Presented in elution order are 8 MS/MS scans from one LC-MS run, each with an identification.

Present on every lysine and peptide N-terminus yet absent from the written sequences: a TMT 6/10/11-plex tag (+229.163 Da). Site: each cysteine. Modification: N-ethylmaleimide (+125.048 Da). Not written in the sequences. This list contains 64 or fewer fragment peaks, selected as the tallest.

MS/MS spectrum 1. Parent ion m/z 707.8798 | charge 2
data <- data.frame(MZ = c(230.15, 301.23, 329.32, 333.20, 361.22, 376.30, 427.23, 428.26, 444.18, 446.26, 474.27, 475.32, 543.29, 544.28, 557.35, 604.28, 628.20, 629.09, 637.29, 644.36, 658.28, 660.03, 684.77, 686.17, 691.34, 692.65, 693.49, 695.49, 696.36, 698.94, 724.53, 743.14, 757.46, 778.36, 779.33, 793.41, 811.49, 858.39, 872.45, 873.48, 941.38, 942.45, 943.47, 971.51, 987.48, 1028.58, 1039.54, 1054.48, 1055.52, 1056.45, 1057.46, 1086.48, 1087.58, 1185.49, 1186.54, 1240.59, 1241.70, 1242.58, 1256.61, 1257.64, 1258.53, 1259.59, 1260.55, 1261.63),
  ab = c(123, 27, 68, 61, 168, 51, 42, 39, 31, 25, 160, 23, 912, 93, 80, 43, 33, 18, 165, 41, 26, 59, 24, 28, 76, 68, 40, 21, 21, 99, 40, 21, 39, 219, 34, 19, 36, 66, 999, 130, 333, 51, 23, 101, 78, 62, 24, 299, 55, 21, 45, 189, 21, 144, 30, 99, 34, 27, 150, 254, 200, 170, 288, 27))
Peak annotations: {"376.30": "y1 +K", "604.28": "y2 +C", "691.34": "y3 +S", "778.36": "y4 +S", "941.38": "y5 +Y", "1054.48": "y6 +L", "361.22": "b1 +M", "474.27": "b2 +L", "637.29": "b3 +Y", "811.49": "b5 +SS", "1039.54": "b6 +C", "793.41": "b5-H2O", "333.20": "a1", "446.26": "a2", "696.36": "a4", "698.94": "parent-H2O^2+", "475.32": "b2 13C", "779.33": "y4 13C", "942.45": "y5 13C", "1055.52": "y6 13C"}
Putative peptide: MLYSSCK, probability 99%

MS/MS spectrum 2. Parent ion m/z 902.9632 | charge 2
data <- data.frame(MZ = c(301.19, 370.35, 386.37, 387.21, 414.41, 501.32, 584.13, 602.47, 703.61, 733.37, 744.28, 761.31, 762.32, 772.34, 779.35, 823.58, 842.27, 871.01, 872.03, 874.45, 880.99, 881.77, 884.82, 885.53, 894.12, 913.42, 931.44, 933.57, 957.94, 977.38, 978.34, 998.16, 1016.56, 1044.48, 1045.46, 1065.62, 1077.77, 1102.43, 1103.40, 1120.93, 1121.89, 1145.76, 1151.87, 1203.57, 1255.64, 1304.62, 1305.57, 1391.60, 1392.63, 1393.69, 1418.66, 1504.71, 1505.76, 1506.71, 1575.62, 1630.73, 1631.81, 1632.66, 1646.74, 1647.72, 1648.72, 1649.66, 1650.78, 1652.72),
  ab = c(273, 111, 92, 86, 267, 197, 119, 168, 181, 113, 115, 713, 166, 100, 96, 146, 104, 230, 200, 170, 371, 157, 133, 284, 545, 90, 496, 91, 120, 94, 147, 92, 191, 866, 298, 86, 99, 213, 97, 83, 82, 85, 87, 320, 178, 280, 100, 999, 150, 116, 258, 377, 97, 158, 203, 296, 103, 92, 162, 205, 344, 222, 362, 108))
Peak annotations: {"387.21": "y3 +PDR", "761.31": "y6 +PNY", "874.45": "y7 +I", "1102.43": "y8 +C", "1203.57": "y9 +T", "1304.62": "y10 +T", "1391.60": "y11 +S", "1504.71": "y12 +I", "301.19": "b1 +A", "414.41": "b2 +I", "501.32": "b3 +S", "931.44": "b6 +TTC", "1044.48": "b7 +I", "1255.64": "b9 +PN", "1418.66": "b10 +Y", "1630.73": "b12 +PD", "913.42": "b6-H2O", "386.37": "a2", "1016.56": "a7", "602.47": "b4 or y9^2+", "894.12": "parent-H2O^2+", "762.32": "y6 13C", "1045.46": "b7 13C", "1103.40": "y8 13C", "1305.57": "y10 13C", "1392.63": "y11 13C", "1505.76": "y12 13C", "1631.81": "b12 13C"}
Putative peptide: AISTTCIPNYPDR, probability 99%

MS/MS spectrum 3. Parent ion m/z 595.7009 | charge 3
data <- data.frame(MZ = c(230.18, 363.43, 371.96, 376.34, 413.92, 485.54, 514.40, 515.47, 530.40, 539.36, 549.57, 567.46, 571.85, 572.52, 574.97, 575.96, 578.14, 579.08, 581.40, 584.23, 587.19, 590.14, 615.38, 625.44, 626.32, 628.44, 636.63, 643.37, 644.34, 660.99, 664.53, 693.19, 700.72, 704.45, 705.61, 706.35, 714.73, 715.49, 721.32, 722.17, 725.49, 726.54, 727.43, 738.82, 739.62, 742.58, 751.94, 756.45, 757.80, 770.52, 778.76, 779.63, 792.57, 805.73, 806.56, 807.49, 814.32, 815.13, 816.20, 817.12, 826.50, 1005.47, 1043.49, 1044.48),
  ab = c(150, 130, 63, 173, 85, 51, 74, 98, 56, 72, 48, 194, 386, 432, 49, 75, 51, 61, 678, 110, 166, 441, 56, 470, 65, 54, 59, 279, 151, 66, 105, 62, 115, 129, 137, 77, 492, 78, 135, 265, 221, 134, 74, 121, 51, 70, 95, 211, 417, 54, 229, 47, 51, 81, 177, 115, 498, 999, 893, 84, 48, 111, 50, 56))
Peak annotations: {"376.34": "y1 +K", "742.58": "y4 +PLR", "371.96": "y4^2+", "515.47": "y6^2+ +WT", "571.85": "y7^2+ +L", "636.63": "y8^2+ +E", "693.19": "y9^2+ +L", "721.32": "y10^2+ +G", "643.37": "b4", "756.45": "b5 +L", "1043.49": "b7 +WT", "705.61": "b10^2+ +PLR", "725.49": "y4-NH3", "826.50": "y5-NH3", "625.44": "b4-H2O", "615.38": "a4", "590.14": "parent-H2O^3+", "644.34": "b4 13C", "726.54": "y4-NH3 13C"}
Putative peptide: NGLELWTPLRK, probability 99%

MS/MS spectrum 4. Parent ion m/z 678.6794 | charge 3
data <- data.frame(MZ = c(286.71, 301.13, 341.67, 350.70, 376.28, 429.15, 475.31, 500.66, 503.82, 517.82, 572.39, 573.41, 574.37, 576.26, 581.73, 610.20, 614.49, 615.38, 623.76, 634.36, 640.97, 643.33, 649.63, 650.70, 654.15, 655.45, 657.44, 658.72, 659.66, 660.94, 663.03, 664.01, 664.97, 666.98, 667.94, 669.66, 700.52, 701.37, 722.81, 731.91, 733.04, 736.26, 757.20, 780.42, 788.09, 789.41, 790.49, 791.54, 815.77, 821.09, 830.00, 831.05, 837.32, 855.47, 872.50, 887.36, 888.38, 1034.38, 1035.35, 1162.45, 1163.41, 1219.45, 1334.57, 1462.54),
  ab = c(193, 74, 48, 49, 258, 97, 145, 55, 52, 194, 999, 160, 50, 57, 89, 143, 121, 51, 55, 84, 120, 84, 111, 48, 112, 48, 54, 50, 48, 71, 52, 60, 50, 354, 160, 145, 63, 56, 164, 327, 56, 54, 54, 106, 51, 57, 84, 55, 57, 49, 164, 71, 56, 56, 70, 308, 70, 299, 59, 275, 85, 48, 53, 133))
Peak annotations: {"376.28": "y1 +K", "475.31": "y2 +V", "572.39": "y3 +P", "286.71": "y3^2+", "700.52": "y4 +Q", "350.70": "y4^2+", "872.50": "y6 +GD", "500.66": "y7^2+ +Q", "887.36": "b4", "1034.38": "b5 +F", "517.82": "b5^2+", "1162.45": "b6 +Q", "581.73": "b6^2+", "1219.45": "b7 +G", "610.20": "b7^2+", "1334.57": "b8 +D", "1462.54": "b9 +Q", "731.91": "b9^2+", "780.42": "b10^2+ +P", "855.47": "y6-NH3", "722.81": "b9-H2O^2+", "830.00": "b11^2+ or y11-H2O^2+", "573.41": "y3 13C", "888.38": "b4 13C", "1035.35": "b5 13C", "1163.41": "b6 13C"}
Putative peptide: QCDWFQGDQPVK, probability 99%

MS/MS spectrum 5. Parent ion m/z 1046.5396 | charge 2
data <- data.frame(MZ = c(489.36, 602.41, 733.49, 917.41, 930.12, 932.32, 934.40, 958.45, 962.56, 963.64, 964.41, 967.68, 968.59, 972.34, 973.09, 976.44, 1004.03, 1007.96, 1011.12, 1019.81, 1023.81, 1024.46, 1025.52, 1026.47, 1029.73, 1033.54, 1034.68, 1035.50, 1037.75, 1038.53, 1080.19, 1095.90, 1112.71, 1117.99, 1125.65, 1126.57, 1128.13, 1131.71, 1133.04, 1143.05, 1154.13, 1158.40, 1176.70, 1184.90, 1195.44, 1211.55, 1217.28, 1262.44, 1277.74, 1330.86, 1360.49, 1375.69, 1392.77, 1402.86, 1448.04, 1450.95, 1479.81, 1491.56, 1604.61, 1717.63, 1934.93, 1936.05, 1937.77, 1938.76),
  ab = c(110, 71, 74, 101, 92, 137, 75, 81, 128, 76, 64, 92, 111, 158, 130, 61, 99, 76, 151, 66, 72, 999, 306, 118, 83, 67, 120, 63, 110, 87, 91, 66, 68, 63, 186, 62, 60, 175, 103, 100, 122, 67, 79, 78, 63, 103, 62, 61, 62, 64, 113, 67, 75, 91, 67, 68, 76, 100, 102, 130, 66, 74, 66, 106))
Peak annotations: {"489.36": "y2 +LK", "602.41": "y3 +I", "733.49": "y4 +M", "967.68": "y6 +SF", "1277.74": "y8 +FY", "962.56": "b5", "1125.65": "b6 +Y", "1112.71": "y7-H2O", "934.40": "a5", "1037.75": "parent-H2O^2+", "963.64": "b5 13C", "1126.57": "b6 13C"}
Putative peptide: NCENFYSFMILK, probability 90%

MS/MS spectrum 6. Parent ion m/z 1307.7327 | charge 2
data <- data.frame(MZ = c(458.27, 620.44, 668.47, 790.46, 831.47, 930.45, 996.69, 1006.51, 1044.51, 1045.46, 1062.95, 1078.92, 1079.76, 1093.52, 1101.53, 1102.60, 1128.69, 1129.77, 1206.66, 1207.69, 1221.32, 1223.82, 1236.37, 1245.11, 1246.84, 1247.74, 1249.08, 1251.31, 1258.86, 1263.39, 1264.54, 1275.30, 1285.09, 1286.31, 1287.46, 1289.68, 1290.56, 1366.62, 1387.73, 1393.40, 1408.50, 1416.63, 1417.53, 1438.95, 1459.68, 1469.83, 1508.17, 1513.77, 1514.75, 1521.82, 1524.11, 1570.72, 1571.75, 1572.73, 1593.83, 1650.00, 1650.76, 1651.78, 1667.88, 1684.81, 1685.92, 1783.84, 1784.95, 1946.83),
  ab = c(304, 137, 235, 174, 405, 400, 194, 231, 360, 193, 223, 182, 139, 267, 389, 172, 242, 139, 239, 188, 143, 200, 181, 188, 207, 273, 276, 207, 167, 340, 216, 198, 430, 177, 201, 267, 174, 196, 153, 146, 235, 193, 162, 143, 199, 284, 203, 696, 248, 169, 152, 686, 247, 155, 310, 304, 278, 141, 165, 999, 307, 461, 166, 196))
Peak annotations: {"790.46": "y7", "1006.51": "y9 +SE", "1093.52": "y10 +S", "1206.66": "y11 +I", "1416.63": "y13 +PI", "1513.77": "y14 +P", "1570.72": "y15 +G", "1684.81": "y16 +N", "1783.84": "y17 +V", "1946.83": "y18 +Y", "1078.92": "y20^2+ +PL", "1128.69": "y21^2+ +V", "458.27": "b2 +EV", "668.47": "b4 +PL", "831.47": "b5 +Y", "930.45": "b6 +V", "1044.51": "b7 +N", "1101.53": "b8 +G", "1521.82": "b12", "1667.88": "a14 or y16-NH3", "1045.46": "b7 13C", "1102.60": "b8 13C", "1207.69": "y11 13C", "1417.53": "y13 13C", "1514.75": "y14 13C", "1571.75": "y15 13C", "1685.92": "y16 13C", "1784.95": "y17 13C"}
Putative peptide: EVPLYVNGPPIISSEAVQFAVR, probability 99%

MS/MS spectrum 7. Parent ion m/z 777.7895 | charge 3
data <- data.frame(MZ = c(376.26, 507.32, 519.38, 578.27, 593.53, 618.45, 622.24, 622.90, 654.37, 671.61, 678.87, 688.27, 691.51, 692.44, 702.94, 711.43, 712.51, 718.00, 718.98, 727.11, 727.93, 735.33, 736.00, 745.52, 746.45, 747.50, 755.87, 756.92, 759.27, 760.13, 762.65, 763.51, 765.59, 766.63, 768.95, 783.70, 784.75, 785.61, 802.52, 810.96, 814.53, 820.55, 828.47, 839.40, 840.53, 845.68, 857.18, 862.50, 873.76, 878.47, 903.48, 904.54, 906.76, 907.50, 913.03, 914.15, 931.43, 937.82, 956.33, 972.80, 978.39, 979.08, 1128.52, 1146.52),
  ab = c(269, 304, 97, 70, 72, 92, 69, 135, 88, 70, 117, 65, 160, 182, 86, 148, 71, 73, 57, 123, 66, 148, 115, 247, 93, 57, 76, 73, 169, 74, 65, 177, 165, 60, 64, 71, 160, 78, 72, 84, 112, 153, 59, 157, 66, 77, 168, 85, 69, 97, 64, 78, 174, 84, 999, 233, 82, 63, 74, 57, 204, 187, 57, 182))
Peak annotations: {"376.26": "y1 +K", "507.32": "y2 +M", "578.27": "y3 +A", "692.44": "y4 +N", "763.51": "y5 +A", "862.50": "y6 +V", "593.53": "y9^2+ +PLL", "931.43": "b6", "1146.52": "b8 +SQ", "678.87": "b10^2+ +PL", "735.33": "b11^2+ +L", "820.55": "b13^2+ +VA", "913.03": "b15^2+ +NA", "745.52": "y5-H2O", "765.59": "y12-H2O^2+", "654.37": "b4-NH3"}
Putative peptide: AQLELFSQPLLVANAMK, probability 99%

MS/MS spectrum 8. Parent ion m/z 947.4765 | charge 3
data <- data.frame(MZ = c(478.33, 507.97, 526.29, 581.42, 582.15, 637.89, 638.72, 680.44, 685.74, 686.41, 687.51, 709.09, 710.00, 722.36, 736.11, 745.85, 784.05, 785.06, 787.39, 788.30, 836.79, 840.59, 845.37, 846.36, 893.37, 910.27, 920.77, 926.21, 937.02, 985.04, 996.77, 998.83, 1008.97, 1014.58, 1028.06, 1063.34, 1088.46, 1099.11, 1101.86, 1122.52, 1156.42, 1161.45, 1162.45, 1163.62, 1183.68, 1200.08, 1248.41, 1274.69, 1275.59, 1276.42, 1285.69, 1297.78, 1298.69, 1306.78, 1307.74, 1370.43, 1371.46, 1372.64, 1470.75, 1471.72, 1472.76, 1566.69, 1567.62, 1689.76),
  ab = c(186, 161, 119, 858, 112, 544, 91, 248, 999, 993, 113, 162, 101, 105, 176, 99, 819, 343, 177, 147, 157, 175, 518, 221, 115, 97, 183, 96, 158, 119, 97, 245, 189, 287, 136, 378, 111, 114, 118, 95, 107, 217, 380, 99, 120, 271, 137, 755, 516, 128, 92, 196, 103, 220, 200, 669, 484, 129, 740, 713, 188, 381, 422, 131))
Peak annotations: {"845.37": "y6", "1370.43": "y11", "685.74": "y11^2+", "1566.69": "y13 +PV", "784.05": "y13^2+", "840.59": "y14^2+ +L", "478.33": "b2 +TF", "787.39": "b5 +PPD", "1014.58": "b7 +LN", "1161.45": "b8 +F", "581.42": "b8^2+", "1274.69": "b9 +L", "1470.75": "b11 +PV", "736.11": "b11^2+", "1567.62": "b12 +P", "998.83": "b16^2+", "846.36": "y6 13C", "1275.59": "b9 13C", "1371.46": "y11 13C", "1471.72": "b11 13C"}
Putative peptide: TFPPDLNFLPVPGEELPEECSR, probability 90%

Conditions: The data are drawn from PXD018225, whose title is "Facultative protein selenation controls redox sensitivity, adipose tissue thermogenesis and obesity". Sample from Mus musculus. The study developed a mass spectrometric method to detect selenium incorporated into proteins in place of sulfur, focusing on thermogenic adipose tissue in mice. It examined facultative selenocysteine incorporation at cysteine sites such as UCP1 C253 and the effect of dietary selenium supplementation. The digest was prepared with trypsin. Instrument: LTQ Orbitrap Velos, CID. Expect fragment mass errors of up to 0.5 m/z.